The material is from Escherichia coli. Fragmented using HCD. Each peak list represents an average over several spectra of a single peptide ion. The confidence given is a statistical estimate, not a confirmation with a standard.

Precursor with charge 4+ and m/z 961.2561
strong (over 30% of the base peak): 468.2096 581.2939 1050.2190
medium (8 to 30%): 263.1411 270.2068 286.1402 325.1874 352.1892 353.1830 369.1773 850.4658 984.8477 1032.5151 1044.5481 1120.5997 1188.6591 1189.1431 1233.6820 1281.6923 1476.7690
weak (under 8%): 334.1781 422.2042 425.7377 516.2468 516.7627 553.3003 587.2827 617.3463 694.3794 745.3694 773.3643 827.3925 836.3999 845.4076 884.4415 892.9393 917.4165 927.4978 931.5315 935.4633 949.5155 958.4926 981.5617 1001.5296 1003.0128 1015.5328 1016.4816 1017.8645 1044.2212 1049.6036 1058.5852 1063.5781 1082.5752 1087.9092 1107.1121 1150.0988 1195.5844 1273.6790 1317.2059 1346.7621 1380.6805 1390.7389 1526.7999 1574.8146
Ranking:
1) Q[-17.0265]AGIDLLPVGDFAWYDHVLTTSLLLGNVPARHQNK	99%
Monoisotopic mass: 3840.9951 Da
Share of listed intensity explained: 76%
Cleavages seen: 18 of 34
Stretches of unproven order: Q1-I4, G10-D11, H17-V18, L19-L23, N27-V28, P29-K35
Matched peaks: 286.14: int GID, 325.19: a4, 353.18: b4, 369.18: int PVGD, 425.74: y7++, 468.21: b5, 516.25: int PVGDF, 553.30: a6, 581.29: b6, 587.28: int PVGDFA, 617.35: y11++, 694.38: b7, 850.47: y7, 927.50: y24+++, 931.53: y17++, 984.85: y26+++, 1017.86: y27+++, 1044.55: b11-H2O, 1049.60: y19++, 1050.22: y28+++, 1063.58: y9, 1087.91: y29+++, 1107.11: y20++, 1120.60: y10, 1188.66: y21++, 1189.14: y21++ iso1, 1233.68: y11, 1281.69: y22++, 1317.21: y23++, 1346.76: y12, 1390.74: y24++, 1476.77: y26++, 1574.81: y28++